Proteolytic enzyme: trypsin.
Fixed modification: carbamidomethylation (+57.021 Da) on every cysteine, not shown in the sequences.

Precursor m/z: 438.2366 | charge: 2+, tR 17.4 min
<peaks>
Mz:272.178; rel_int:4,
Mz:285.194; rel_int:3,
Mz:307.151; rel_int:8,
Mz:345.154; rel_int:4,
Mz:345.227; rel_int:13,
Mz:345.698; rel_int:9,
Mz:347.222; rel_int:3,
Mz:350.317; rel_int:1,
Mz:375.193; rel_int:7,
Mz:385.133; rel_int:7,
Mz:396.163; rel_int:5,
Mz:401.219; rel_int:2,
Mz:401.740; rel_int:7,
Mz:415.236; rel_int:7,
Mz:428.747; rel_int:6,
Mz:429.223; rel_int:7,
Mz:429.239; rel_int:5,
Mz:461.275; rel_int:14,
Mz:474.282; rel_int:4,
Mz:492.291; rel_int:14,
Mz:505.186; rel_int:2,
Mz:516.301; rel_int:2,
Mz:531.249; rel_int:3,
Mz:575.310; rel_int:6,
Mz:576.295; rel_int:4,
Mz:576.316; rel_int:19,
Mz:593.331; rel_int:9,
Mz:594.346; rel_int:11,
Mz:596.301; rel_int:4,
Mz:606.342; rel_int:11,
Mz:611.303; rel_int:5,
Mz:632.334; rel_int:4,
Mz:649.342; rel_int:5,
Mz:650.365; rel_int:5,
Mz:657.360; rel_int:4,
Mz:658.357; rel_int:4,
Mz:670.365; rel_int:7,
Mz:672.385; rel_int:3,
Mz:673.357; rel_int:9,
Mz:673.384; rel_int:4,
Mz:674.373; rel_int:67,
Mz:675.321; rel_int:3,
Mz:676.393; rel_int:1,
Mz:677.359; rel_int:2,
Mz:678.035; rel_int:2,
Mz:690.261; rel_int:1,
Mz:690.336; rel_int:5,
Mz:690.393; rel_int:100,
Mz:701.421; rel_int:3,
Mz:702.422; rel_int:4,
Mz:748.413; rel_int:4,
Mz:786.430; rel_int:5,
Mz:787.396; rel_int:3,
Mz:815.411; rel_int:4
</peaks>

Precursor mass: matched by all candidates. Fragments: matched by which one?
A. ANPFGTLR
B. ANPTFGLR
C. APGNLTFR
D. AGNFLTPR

B, ANPTFGLR.

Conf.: good
Ions assigned:
y3+	345.227
y6++	345.698
prec-H2O++	429.239
y4-H2O+	474.282
y4+	492.291
b5+	531.249
y5-NH3+	576.316
y5+	593.331
y6-H2O+	672.385
y6-NH3+	673.357
y6+	690.393
y7-H2O+	786.430
y7-NH3+	787.396